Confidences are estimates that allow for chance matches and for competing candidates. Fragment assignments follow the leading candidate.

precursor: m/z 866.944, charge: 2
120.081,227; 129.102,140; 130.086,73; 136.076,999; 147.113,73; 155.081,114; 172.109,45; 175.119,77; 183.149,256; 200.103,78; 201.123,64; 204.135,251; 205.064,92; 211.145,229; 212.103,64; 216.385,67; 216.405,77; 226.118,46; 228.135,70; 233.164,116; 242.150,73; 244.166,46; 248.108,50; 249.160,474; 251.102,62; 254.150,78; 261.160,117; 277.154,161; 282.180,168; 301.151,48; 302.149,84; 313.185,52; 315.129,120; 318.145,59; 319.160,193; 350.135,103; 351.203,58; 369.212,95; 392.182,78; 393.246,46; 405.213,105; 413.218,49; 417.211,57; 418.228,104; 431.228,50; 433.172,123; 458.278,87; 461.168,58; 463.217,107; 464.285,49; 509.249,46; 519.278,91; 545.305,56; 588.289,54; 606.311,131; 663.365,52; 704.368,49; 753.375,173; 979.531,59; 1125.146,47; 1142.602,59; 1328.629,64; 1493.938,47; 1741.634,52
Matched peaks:
immonium F 120.081
y_1-H2O 129.102
y_1-NH3 130.086
immonium Y 136.076
y_1 147.113
int(QA-CO) 172.109
int(QA) 200.103
int(TV) 201.123
y_2 204.135
int(LF-CO) 233.164
int(LQ) 242.150
a_2 249.160
int(LF) 261.160
b_2 277.154
y_3-H2O 301.151
int(LQA) 313.185
int(QAD) 315.129
y_3 319.160
int(ADY) 350.135
int(DYI) 392.182
b_3 405.213
y_4 418.228
int(ADYI) 463.217
y_5 519.278
y_6-H2O 588.289
y_6 606.311
y_7 753.375
y_9 979.531
y_10 1142.602
Rank 1: YLQADYILFSTVDGK, 99%
PTMs: none
Molecular formula: C81H121N17O25
Share of listed intensity explained: 62%
Protein: Penicillin-binding protein activator LpoB (lpoB, B4EVE5)
Residues: 152-166
Order not shown by the fragments: Y1-L2, A4-D5

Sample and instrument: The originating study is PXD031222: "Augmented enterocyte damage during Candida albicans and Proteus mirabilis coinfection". Organisms in this study: Candida albicans and Proteus mirabilis HI4320. Sample details: strain: HI4320; medium: KBM cell culture medium; treatment: none (unconditioned medium); time: 5 h. The proteins were cleaved with trypsin. Instrument = Q Exactive HF.